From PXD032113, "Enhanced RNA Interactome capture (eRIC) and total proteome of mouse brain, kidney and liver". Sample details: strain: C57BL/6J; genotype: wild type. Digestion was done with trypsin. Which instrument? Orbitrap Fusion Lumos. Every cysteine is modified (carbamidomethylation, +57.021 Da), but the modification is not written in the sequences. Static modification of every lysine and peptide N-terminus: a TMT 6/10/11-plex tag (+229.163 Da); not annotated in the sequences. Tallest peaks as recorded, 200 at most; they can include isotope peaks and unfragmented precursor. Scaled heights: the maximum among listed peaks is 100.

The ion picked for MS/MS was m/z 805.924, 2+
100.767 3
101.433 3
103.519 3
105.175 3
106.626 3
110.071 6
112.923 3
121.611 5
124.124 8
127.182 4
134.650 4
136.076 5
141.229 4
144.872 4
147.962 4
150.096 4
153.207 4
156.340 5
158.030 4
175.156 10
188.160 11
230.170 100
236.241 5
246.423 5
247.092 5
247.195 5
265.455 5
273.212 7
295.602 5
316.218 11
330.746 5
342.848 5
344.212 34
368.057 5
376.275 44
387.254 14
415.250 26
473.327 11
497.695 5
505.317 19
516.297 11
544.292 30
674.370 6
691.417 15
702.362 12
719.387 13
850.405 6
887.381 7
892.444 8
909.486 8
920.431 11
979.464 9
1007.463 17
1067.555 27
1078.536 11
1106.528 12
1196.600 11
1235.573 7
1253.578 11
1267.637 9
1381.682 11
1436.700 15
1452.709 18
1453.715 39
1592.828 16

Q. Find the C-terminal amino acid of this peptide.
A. The residue is lysine (K).

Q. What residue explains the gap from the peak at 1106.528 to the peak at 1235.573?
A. Here the gap is 129.045, a match for glutamate (E) with its residue mass of 129.043.

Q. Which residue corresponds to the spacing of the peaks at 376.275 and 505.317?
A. The gap amounts to 129.042; the matching residue is glutamate (E) at residue mass 129.043.

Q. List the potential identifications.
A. NAEGTW(diox)SVEK
ID confidence: 90%

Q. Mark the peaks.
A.
* 230.170 = tag ion
* 376.275 = y1
* 344.212 = b1
* 544.292 = b3
* 1067.555 = y7
* 415.250 = b2
* 505.317 = y2
* 1007.463 = b7
* 691.417 = y4
* 387.254 = a2
* 1106.528 = b8
* 702.362 = b5
* 920.431 = b6
* 1196.600 = y8
* 516.297 = a3
* 1078.536 = a8
* 316.218 = a1
* 1267.637 = y9
* 979.464 = a7
* 909.486 = y5
* 1235.573 = b9
* 674.370 = a5

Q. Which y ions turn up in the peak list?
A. y1, y2, y4, y5, y7, y8 and y9.

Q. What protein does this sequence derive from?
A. Methanethiol oxidase (Selenbp1, P17563), residues 280 to 289.

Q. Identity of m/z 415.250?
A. m/z 415.250 corresponds to b2, i.e. the first 2 residues (NA), charge 1+.